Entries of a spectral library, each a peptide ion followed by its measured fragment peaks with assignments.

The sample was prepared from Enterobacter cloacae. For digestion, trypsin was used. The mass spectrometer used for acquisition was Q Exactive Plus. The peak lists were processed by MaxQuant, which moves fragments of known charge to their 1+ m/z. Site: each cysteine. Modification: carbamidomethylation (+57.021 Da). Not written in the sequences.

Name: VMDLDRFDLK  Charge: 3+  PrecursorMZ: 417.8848
[101.108,38] Imm-K
[104.053,275] Imm-M
[110.097,67]
[120.081,59] Imm-F
[129.103,595] y1-H2O
[130.087,347] y1-NH3
[136.076,28]
[147.113,603] y1
[155.118,695]
[158.100,32]
[175.119,38]
[183.114,24]
[201.070,38]
[201.124,122] int(DL-CO)
[203.122,438] a2
[219.080,42] int(MD-CO)
[229.119,32] int(DL)
[231.118,40] b2
[242.187,110] y2-H2O
[247.075,90] int(MD)
[260.197,823] y2
[344.976,31]
[346.975,153]
[534.233,55] int(DRFD)
[575.330,26]
[647.316,356]
[678.399,52] y5
[690.359,51]
[762.343,932]
[776.400,57] y6-NH3
[793.422,90] y6
[821.395,37]
[875.427,121]
[893.383,999]
[906.505,247] y7
[1003.517,61] y8-H2O
[1006.472,87]
[1021.534,448] y8
[1024.476,37]
[1152.575,393] y9
Probability correct: 99%

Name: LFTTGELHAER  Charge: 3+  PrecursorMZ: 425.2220
[110.072,184] Imm-H
[120.081,999] Imm-F
[129.103,197]
[130.087,203]
[136.076,180]
[143.118,75]
[147.113,148]
[155.082,78]
[171.113,74]
[175.108,85] int(TT-CO)
[175.120,131] y1
[177.103,158]
[195.089,156]
[203.103,81] int(TT)
[233.166,360] a2
[249.099,86]
[261.161,86] b2
[310.116,155]
[310.176,106]
[375.200,194] y3
[397.209,179]
[423.200,107]
[475.298,106]
[487.301,91]
[496.179,113]
[510.296,67]
[512.258,495] y4
[538.226,264]
[567.318,423]
[581.271,73]
[609.264,191]
[625.344,312] y5
[664.369,681]
[677.420,80]
[811.408,694] y7
[837.380,170]
[894.445,96] y8-H2O
[912.457,454] y8
[1013.505,201] y9
[1204.604,132]
Probability correct: 99%